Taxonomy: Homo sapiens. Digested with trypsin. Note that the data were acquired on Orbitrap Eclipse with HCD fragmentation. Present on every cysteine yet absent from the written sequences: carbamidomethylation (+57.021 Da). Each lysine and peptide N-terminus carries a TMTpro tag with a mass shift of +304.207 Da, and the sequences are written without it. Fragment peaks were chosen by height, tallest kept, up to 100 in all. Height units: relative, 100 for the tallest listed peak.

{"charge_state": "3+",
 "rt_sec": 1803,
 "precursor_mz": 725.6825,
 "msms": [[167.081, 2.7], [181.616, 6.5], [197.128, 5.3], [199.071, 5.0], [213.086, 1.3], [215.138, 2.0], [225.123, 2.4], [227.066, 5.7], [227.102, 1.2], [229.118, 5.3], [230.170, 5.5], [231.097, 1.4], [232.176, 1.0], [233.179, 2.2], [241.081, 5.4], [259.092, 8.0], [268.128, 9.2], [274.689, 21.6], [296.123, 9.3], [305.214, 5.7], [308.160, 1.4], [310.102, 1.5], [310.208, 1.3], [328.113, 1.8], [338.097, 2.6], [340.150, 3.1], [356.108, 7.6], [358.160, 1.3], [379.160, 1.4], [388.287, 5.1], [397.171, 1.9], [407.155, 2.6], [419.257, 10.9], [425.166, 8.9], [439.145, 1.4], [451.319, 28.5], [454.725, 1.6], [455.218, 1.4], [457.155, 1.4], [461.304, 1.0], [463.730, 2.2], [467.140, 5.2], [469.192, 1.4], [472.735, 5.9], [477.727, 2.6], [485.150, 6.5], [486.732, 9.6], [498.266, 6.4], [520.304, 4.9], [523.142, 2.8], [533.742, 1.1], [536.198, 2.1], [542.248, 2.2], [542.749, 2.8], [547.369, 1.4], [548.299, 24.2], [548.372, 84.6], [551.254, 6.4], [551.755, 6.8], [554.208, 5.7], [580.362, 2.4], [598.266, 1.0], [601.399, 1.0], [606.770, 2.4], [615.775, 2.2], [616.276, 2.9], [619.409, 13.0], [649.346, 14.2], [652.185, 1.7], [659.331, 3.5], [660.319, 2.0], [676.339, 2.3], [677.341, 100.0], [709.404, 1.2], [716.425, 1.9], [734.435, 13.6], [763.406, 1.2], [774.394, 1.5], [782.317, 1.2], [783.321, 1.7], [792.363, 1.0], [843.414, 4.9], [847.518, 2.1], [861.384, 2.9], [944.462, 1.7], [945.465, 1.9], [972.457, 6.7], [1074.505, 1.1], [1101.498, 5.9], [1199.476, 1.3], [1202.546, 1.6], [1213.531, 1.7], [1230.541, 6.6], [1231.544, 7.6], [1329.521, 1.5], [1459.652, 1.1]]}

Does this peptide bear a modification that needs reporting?
Yes - phosphorylation on S5.

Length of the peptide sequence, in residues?
Residue count: 13.

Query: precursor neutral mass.
2174.026 Da, calculated as (m/z − 1.00728) × 3.

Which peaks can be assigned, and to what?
[(227.102, "internal EP"), (229.118, "internal ID"), (231.097, "internal EE-CO"), (241.081, "internal EE-H2O"), (259.092, "internal EE"), (274.689, "y2++"), (305.214, "intact tag"), (310.208, "y3++"), (340.150, "internal EID-H2O"), (358.160, "internal EID"), (419.257, "b1+"), (451.319, "y1+"), (520.304, "a2+"), (523.142, "internal EEPS[Phospho]"), (548.299, "b2+"), (548.372, "y2+"), (601.399, "y3-H2O+"), (619.409, "y3+"), (649.346, "a3+"), (652.185, "internal PS[Phospho]EEE"), (659.331, "b3-H2O+"), (660.319, "b3-NH3+"), (677.341, "b3+"), (716.425, "y4-H2O+"), (734.435, "y4+"), (774.394, "b4+"), (843.414, "b5-H3PO4+"), (847.518, "y5+"), (972.457, "b6-H3PO4+"), (1101.498, "b7-H3PO4+"), (1199.476, "b7+"), (1230.541, "b8-H3PO4+"), (1231.544, "b8-H3PO4+ M+1")]

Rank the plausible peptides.
NEEPS[Phospho]EEEIDAPK, 0.99